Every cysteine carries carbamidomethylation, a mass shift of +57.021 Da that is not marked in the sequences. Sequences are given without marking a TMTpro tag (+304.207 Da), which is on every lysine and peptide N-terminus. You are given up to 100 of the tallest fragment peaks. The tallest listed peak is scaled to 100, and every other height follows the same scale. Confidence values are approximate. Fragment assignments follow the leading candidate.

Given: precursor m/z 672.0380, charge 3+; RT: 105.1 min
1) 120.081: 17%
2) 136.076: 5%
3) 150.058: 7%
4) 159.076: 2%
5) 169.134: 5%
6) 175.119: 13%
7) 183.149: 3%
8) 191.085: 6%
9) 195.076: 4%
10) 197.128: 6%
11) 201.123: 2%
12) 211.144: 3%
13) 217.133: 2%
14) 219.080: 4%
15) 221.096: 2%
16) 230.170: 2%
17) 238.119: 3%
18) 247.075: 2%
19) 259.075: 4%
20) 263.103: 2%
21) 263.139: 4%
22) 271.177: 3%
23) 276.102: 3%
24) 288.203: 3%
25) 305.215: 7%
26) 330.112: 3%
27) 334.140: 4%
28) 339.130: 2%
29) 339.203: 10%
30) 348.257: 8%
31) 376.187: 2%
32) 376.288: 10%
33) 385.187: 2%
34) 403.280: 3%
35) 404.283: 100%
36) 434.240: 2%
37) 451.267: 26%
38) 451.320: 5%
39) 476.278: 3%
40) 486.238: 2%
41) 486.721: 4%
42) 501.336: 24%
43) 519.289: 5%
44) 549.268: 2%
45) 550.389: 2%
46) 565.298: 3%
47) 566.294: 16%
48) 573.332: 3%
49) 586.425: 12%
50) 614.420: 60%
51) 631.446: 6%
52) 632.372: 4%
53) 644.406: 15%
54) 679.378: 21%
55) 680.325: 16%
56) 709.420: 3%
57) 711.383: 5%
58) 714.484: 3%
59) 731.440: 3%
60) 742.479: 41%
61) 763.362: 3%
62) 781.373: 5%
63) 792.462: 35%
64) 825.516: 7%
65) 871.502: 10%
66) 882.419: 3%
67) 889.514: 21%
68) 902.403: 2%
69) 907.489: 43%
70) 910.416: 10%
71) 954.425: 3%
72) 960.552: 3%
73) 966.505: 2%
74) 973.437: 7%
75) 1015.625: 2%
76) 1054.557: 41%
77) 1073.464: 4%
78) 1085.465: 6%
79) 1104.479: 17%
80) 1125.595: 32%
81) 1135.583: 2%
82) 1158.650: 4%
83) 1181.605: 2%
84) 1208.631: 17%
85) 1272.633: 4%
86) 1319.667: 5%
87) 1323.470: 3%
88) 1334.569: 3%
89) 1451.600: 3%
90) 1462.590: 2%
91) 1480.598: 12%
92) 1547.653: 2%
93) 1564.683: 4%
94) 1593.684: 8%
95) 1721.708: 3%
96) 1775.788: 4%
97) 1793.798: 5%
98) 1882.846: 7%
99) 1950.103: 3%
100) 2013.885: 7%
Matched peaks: y1 +R at 175.119; y2 +L at 288.203; y3 +Y at 451.267; y4 +D at 566.294; y5 +I at 679.378; y6 +L at 792.462; y7 +D at 907.489; y8 +F at 1054.557; y9 +A at 1125.595; y10 +M[+15.9949] at 1272.633; b1 +V at 404.283; b2 +P at 501.336; b3 +L at 614.420; b4 +Q at 742.479; b5 +M[+15.9949] at 889.514; b6 +A at 960.552; y2-NH3 at 271.177; y3-NH3 at 434.240; y4-NH3 at 549.268; y10-CH4SO at 1208.631; b5-CH4SO at 825.516; b5-H2O at 871.502; b8-CH4SO at 1158.650; a1 at 376.288; a3 at 586.425; a4 at 714.484; internal PL-CO at 183.149; internal M[+15.9949]A-CO at 191.085; internal PL at 211.144; internal M[+15.9949]A at 219.080; internal FD at 263.103; internal QM[+15.9949] at 276.102; internal AFD at 334.140; internal PLQ at 339.203; internal FDL at 376.187; internal PLQM[+15.9949] at 486.238; immonium F at 120.081; immonium Y at 136.076; whole tag at 305.215
Rank 1: VPLQM[+15.9949]AFDLIDYLR (prob. 0.99)
Molecular formula: C87[13C]7H149N19[15N]2O25S
Precursor mass error: -0.4 ppm
Share of listed intensity explained: 69%
Bonds covered: 13 of 13
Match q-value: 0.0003
Source protein: Leucyl-cystinyl aminopeptidase (Lnpep, P97629)
Taxon: Rattus norvegicus
Precursor neutral mass: 2013.092 Da

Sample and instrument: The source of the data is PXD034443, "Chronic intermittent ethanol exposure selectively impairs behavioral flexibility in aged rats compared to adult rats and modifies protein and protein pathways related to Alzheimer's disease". The biological material was derived from Rattus norvegicus. Sample conditions: material: hippocampus; time: aged (70 weeks old at start); tmt mix: ethanol gavage and water gavage rats; fraction: 15. Proteins were subjected to digestion with trypsin. Data were collected on Q Exactive HF.